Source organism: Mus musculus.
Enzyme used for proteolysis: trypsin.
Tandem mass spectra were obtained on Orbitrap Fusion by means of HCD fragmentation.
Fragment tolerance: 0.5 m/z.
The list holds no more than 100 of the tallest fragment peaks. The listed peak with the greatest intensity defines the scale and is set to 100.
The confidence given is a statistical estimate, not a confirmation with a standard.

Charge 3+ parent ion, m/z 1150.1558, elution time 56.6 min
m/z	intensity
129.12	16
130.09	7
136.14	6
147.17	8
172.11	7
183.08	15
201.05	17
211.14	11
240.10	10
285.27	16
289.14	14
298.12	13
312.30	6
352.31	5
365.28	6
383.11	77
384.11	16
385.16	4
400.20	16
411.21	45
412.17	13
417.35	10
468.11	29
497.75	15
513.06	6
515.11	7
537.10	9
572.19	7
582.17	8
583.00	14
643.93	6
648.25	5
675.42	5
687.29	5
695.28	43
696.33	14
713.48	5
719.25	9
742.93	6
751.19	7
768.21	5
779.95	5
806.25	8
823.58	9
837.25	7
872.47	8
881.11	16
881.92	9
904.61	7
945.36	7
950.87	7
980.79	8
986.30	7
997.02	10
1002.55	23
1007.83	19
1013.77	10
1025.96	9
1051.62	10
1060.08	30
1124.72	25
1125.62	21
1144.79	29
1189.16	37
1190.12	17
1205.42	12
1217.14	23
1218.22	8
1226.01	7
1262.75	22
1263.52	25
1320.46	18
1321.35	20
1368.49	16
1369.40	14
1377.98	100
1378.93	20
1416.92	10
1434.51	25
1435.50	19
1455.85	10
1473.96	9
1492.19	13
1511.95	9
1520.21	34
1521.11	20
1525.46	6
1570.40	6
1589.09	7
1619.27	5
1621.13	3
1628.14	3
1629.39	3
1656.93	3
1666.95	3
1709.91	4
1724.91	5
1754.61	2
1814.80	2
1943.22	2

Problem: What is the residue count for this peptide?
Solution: 30 residues long.

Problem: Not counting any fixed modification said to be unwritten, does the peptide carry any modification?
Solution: Yes, specifically cyclisation to pyroglutamate on the N-terminus.

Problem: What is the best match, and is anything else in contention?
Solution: (pyro)-QADIGNLDDFEEDNEDDDENRVNQEEKAAK
Confidence: 99%
Close rivals: -

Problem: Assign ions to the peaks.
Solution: y1-H2O = 129.12; y1 = 147.17; b2 = 183.08; y2-NH3 = 201.05; y3 = 289.14; b3 = 298.12; a4 = 383.11; y4-NH3 = 400.20; b4 = 411.21; b4 M+1 = 412.17; y4 = 417.35; b5 = 468.11; b6 = 582.17; y11(2+) = 643.93; y6 = 675.42; b7 = 695.28; b7 M+1 = 696.33; y14(2+) = 823.58; y15(2+) = 881.11; y16(2+) = 945.36; y17(2+) = 1002.55; y26(3+) = 1013.77; y18(2+) = 1060.08; y19(2+) = 1124.72; y20(2+) = 1189.16; b21(2+) = 1217.14; y21(2+) = 1262.75; y22(2+) = 1320.46; y23-H2O(2+) = 1368.49; y23(2+) = 1377.98; y24(2+) = 1434.51

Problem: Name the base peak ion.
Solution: That's y23(2+) at m/z 1377.98, in other words the last 23 residues (DDFEEDNEDDDENRVNQEEKAAK), charge 2+.

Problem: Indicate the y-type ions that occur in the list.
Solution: y1, y3, y4, y6, y11, y14, y15, y16, y17, y18, y19, y20, y21, y22, y23, y24 and y26.